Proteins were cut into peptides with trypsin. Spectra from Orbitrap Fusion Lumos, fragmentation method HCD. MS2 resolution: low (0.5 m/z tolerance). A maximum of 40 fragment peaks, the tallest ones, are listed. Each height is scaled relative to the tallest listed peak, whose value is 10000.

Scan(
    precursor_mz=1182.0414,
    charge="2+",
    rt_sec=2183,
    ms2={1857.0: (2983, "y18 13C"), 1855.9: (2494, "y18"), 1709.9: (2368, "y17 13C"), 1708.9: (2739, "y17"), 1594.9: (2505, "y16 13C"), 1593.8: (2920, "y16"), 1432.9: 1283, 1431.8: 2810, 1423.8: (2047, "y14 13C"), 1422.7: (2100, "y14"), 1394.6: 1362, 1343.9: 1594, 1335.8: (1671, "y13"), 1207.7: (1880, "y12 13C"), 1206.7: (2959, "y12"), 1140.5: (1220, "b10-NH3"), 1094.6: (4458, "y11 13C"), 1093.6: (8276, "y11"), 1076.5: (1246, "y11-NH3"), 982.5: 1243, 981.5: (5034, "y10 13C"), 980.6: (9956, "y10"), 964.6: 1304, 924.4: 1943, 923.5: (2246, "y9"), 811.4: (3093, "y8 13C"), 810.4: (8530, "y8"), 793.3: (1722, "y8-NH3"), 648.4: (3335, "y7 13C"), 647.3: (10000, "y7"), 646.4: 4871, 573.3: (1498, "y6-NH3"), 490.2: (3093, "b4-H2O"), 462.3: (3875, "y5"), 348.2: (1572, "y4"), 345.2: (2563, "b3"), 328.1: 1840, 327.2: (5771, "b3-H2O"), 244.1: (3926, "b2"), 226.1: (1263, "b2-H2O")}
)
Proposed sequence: NETYFDGNSEILGLYGQNGSGK
ID confidence: 0.99
Runners-up: -
Formula: C102H151N27O38
Theoretical neutral mass: 2362.0713 Da
Share of listed intensity explained: 86%
Cleavages seen: 15 of 21
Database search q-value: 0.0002
Measured neutral mass: 2362.068 Da